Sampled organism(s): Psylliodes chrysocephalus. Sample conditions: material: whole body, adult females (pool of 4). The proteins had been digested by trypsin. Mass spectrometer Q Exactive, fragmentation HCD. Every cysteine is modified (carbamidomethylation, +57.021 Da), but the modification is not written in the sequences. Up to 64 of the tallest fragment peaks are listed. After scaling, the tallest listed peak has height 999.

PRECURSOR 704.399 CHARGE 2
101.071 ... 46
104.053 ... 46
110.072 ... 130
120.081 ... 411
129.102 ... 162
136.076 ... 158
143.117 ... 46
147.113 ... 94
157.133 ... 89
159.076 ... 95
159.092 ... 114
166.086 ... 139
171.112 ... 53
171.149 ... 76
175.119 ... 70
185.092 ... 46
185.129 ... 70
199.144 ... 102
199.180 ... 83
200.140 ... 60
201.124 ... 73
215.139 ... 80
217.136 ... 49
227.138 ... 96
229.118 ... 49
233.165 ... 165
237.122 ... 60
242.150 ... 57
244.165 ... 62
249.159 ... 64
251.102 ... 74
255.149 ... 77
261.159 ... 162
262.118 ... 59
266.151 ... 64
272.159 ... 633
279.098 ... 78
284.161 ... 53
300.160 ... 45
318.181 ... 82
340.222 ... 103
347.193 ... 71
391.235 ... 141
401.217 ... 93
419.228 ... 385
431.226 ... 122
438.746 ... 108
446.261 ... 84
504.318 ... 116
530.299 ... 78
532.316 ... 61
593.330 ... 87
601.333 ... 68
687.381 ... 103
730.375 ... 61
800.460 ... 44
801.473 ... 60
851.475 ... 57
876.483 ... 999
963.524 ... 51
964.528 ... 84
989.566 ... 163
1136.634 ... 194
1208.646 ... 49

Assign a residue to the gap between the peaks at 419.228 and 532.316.
It works out to 113.088, which fits leucine or isoleucine (L/I) (residue mass 113.084).

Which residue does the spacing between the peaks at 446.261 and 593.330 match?
The gap comes to 147.069. The residue that fits is phenylalanine (F), residue mass 147.068.

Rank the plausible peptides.
TGIFIPSVFVAEK
Reliability: near certain

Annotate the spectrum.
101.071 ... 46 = ?
104.053 ... 46 = ?
110.072 ... 130 = ?
120.081 ... 411 = imm F
129.102 ... 162 = y1-18
136.076 ... 158 = ?
143.117 ... 46 = internal GI-28
147.113 ... 94 = y1
157.133 ... 89 = ?
159.076 ... 95 = b2
159.092 ... 114 = ?
166.086 ... 139 = ?
171.112 ... 53 = internal GI
171.149 ... 76 = ?
175.119 ... 70 = ?
185.092 ... 46 = internal PS
185.129 ... 70 = ?
199.144 ... 102 = ?
199.180 ... 83 = ?
200.140 ... 60 = ?
201.124 ... 73 = ?
215.139 ... 80 = ?
217.136 ... 49 = ?
227.138 ... 96 = ?
229.118 ... 49 = ?
233.165 ... 165 = internal IF-28
237.122 ... 60 = ?
242.150 ... 57 = ?
244.165 ... 62 = a3
249.159 ... 64 = ?
251.102 ... 74 = ?
255.149 ... 77 = ?
261.159 ... 162 = internal IF
262.118 ... 59 = ?
266.151 ... 64 = internal PSV-18
272.159 ... 633 = b3
279.098 ... 78 = ?
284.161 ... 53 = internal PSV
300.160 ... 45 = ?
318.181 ... 82 = internal GIF
340.222 ... 103 = ?
347.193 ... 71 = y3
391.235 ... 141 = a4
401.217 ... 93 = b4-18
419.228 ... 385 = b4
431.226 ... 122 = internal PSVF
438.746 ... 108 = y8^2+
446.261 ... 84 = y4
504.318 ... 116 = a5
530.299 ... 78 = internal PSVFV
532.316 ... 61 = b5
593.330 ... 87 = y5
601.333 ... 68 = internal PSVFVA
687.381 ... 103 = ?
730.375 ... 61 = ?
800.460 ... 44 = ?
801.473 ... 60 = ?
851.475 ... 57 = ?
876.483 ... 999 = y8
963.524 ... 51 = ?
964.528 ... 84 = ?
989.566 ... 163 = y9
1136.634 ... 194 = y10
1208.646 ... 49 = ?

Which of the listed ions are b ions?
b2, b3, b4 and b5.

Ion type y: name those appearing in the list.
y1, y3, y4, y5, y8, y9 and y10.

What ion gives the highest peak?
For m/z 876.483, the assignment is y8: the last 8 residues (PSVFVAEK), charge 1+.